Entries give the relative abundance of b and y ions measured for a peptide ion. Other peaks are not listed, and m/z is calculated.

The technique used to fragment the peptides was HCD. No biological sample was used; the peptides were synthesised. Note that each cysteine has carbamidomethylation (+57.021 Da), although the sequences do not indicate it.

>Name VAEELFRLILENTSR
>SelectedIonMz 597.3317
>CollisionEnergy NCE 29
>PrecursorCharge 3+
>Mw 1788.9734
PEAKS
171.11;0.20 [b2]
175.12;0.01 [y1]
262.15;0.01 [y2]
300.16;0.03 [b3]
360.19;0.01 [y6++]
363.20;0.01 [y3]
423.23;0.05 [b7++]
429.20;0.02 [b4]
477.24;0.07 [y4]
479.77;0.03 [b8++]
536.31;0.01 [b9++]
542.28;0.01 [b5]
551.32;0.04 [y9++]
592.86;0.01 [b10++]
606.28;0.10 [y5]
624.86;0.16 [y10++]
681.40;0.18 [y11++]
719.37;0.20 [y6]
745.92;0.31 [y12++]
810.44;1.00 [y13++]
832.45;0.02 [y7]
845.45;0.02 [b7]
845.96;0.72 [y14++]
945.54;0.02 [y8]
958.54;0.06 [b8]
1071.62;0.03 [b9]
1184.70;0.01 [b10]

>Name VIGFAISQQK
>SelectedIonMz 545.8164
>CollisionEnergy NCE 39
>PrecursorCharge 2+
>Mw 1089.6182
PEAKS
147.11;1.00 [y1]
213.16;0.63 [b2]
270.18;0.53 [b3]
275.17;0.27 [y2]
403.23;0.19 [y3]
417.25;0.05 [b4]
490.26;0.92 [y4]
603.35;0.33 [y5]
674.38;0.43 [y6]
821.45;0.13 [y7]
878.47;0.77 [y8]

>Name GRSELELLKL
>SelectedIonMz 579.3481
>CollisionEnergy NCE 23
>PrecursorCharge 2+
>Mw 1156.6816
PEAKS
132.10;0.03 [y1]
214.13;0.01 [b2]
260.20;0.34 [y2]
336.67;0.01 [b6++]
373.28;0.05 [y3]
393.21;0.07 [b7++]
430.20;0.02 [b4]
449.75;0.05 [b8++]
486.36;0.04 [y4]
513.80;0.08 [b9++]
543.29;0.02 [b5]
615.41;0.01 [y5]
672.33;0.13 [b6]
728.49;0.01 [y6]
785.42;0.31 [b7]
898.50;1.00 [b8]
944.57;0.01 [y8]
1026.59;0.04 [b9]

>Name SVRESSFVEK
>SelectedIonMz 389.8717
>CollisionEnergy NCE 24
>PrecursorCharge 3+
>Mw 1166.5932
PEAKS
147.11;0.18 [y1]
172.11;0.01 [b3++]
187.11;0.08 [b2]
188.12;0.05 [y3++]
236.63;0.05 [b4++]
261.65;0.16 [y4++]
276.16;0.24 [y2]
280.15;0.06 [b5++]
305.17;0.04 [y5++]
323.66;0.03 [b6++]
343.21;0.04 [b3]
348.68;0.01 [y6++]
375.22;0.61 [y3]
397.20;0.02 [b7++]
446.73;0.01 [b8++]
472.25;0.11 [b4]
491.25;1.00 [y8++]
522.29;0.50 [y4]
540.79;0.29 [y9++]
559.28;0.18 [b5]
609.32;0.20 [y5]
646.32;0.42 [b6]
696.36;0.04 [y6]
793.38;0.15 [b7]
825.40;0.01 [y7]
892.45;0.02 [b8]

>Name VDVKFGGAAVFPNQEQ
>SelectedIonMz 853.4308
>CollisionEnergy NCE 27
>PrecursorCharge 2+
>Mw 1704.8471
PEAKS
147.08;0.11 [y1]
215.10;0.02 [b2]
276.12;0.06 [y2]
314.17;0.03 [b3]
404.18;0.08 [y3]
423.23;0.01 [b9++]
442.27;0.03 [b4]
472.76;0.01 [b10++]
518.22;0.04 [y4]
546.30;0.01 [b11++]
589.33;0.08 [b5]
594.82;0.01 [b12++]
615.27;1.00 [y5]
646.36;0.04 [b6]
651.85;0.01 [b13++]
703.38;0.03 [b7]
715.88;0.04 [b14++]
746.38;0.02 [y14++]
762.34;0.66 [y6]
774.41;0.08 [b8]
780.40;0.04 [b15++]
845.45;0.14 [b9]
861.41;0.03 [y7]
932.45;0.02 [y8]
944.52;0.42 [b10]
1003.48;0.01 [y9]
1060.51;0.01 [y10]
1091.59;0.56 [b11]
1117.53;0.01 [y11]
1188.64;0.01 [b12]
1264.60;0.02 [y12]
1302.68;0.05 [b13]
1392.69;0.02 [y13]
1430.74;0.05 [b14]
1559.79;0.04 [b15]

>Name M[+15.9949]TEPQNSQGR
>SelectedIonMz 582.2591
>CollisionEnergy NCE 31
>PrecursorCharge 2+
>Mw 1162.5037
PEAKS
232.14;0.03 [y2]
249.09;0.37 [b2]
360.20;0.03 [y3]
378.13;0.17 [b3]
393.70;0.21 [y7++]
447.23;0.05 [y4]
561.27;0.06 [y5]
786.39;1.00 [y7]
915.43;0.15 [y8]

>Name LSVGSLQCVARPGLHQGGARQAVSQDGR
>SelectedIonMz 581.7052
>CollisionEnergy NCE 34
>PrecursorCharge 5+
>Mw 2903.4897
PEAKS
175.12;0.20 [y1]
201.12;0.39 [b2]
232.14;0.68 [y2]
489.58;0.06 [y14+++]
527.27;0.05 [y15+++]
562.26;0.09 [y5]
572.79;0.15 [y11++]
601.31;0.28 [y12++]
630.66;0.09 [y18+++]
654.34;0.29 [y19+++]
665.33;0.35 [y13++]
687.37;0.28 [y20+++]
732.36;0.13 [y7]
733.86;0.08 [y14++]
740.71;1.00 [y21+++]
783.40;0.85 [y22+++]
821.09;0.22 [y23+++]
850.10;0.19 [y24+++]
867.44;0.20 [y17++]
869.11;0.83 [y25+++]

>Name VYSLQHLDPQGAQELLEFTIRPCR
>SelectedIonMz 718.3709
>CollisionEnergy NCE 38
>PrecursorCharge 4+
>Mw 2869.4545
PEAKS
175.12;0.26 [y1]
263.14;0.24 [b2]
350.17;0.10 [b3]
432.20;0.18 [y3]
475.26;0.17 [y7++]
539.78;0.16 [y8++]
588.30;0.07 [y4]
596.32;0.27 [y9++]
639.00;0.06 [y16+++]
652.86;0.37 [y10++]
717.38;0.47 [y11++]
719.36;0.16 [b13++]
728.37;0.06 [b6]
760.72;0.09 [y19+++]
781.41;0.31 [y12++]
816.93;0.10 [y13++]
845.44;0.49 [y14++]
909.47;0.13 [y15++]
949.50;0.29 [y7]
956.48;0.28 [b8]
958.00;1.00 [y16++]
1015.51;0.25 [y17++]
1072.05;0.19 [y18++]
1140.58;0.11 [y19++]

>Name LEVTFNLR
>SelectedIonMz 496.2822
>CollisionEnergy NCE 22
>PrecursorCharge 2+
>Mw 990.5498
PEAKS
175.12;0.02 [y1]
243.13;0.98 [b2]
275.16;0.01 [y4++]
288.20;0.02 [y2]
325.68;0.01 [y5++]
342.20;0.14 [b3]
375.22;0.11 [y6++]
402.25;0.06 [y3]
439.74;0.02 [y7++]
443.25;0.05 [b4]
549.31;0.18 [y4]
590.32;0.01 [b5]
650.36;0.53 [y5]
704.36;0.01 [b6]
749.43;1.00 [y6]
817.45;0.01 [b7]
878.47;0.11 [y7]